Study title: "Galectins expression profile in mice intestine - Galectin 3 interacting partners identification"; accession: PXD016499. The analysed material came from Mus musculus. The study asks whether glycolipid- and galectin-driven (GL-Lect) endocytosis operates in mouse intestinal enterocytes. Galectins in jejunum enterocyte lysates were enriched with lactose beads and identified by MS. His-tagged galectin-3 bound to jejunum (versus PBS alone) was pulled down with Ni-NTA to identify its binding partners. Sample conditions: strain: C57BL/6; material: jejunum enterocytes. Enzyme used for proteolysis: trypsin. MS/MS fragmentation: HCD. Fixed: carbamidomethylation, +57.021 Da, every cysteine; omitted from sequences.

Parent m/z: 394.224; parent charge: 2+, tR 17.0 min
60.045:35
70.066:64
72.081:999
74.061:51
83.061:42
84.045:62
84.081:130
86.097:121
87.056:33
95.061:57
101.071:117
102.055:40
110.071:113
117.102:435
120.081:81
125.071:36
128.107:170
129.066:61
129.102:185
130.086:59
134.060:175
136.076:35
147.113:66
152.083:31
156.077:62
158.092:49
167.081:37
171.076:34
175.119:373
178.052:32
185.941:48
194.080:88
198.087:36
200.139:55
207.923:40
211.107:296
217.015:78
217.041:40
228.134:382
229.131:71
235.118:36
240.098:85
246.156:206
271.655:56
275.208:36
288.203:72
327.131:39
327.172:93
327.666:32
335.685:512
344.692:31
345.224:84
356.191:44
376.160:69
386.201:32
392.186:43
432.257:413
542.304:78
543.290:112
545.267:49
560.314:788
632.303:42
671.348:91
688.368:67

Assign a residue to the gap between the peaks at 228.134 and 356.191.
Observed difference: 128.057. Matching residue: glutamine (Q). Residue mass: 128.059.

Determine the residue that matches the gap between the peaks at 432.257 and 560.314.
The distance between the peaks is 128.057, which fits the residue mass of glutamine (Q), 128.059.

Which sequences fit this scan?
VQQSVAR
Conf.: secure, 99%

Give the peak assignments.
60.045 is Imm-S | 72.081 is Imm-V | 84.045 is Imm-Q-17 | 101.071 is Imm-Q | 158.092 is y1-17 | 175.119 is y1 | 200.139 is a2 | 211.107 is b2-17 | 228.134 is b2 | 229.131 is y2-17 | 246.156 is y2 | 271.655 is y5-18(2+) | 335.685 is y6-18(2+) | 344.692 is y6(2+) | 345.224 is y3 | 356.191 is b3 | 386.201 is internal-QSVA | 432.257 is y4 | 543.290 is y5-17 | 560.314 is y5 | 671.348 is y6-17 | 688.368 is y6

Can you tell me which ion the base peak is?
Peak m/z 72.081 -> Imm-V: the immonium ion of valine.

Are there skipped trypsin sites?
There are none.